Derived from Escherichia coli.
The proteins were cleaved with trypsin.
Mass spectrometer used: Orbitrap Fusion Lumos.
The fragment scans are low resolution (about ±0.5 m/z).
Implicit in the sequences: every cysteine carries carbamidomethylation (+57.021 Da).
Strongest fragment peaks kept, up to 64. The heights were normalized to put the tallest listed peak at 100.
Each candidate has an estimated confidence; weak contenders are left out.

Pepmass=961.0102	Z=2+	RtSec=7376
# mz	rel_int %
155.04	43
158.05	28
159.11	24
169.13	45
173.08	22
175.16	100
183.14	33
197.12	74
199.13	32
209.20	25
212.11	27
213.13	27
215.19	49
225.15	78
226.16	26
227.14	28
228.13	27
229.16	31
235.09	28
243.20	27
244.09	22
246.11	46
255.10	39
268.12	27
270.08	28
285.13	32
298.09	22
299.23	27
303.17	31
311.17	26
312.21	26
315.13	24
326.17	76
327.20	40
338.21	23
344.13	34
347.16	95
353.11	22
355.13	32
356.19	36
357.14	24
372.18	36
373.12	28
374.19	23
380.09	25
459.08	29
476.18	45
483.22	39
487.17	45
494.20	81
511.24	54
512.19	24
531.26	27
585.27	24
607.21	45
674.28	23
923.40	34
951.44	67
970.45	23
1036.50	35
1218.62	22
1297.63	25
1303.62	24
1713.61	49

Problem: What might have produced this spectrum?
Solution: [Gln->pyro-Glu]-QGADRIVVELPGIQDTAR, 0.99

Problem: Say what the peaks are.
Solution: 175.16 y1, 347.16 y3, 494.20 b5-NH3, 951.44 b9, 511.24 b5, 246.11 y2, 607.21 b6-NH3, 169.13 b2, 483.22 a5, 355.13 b4, 229.16 y2-NH3, 158.05 y1-NH3, 212.11 a3, 1297.63 y12, 512.19 b5 13C, 970.45 y9, 338.21 b4-NH3, 1218.62 b12

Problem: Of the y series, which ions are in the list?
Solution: y1, y2, y3, y9 and y12.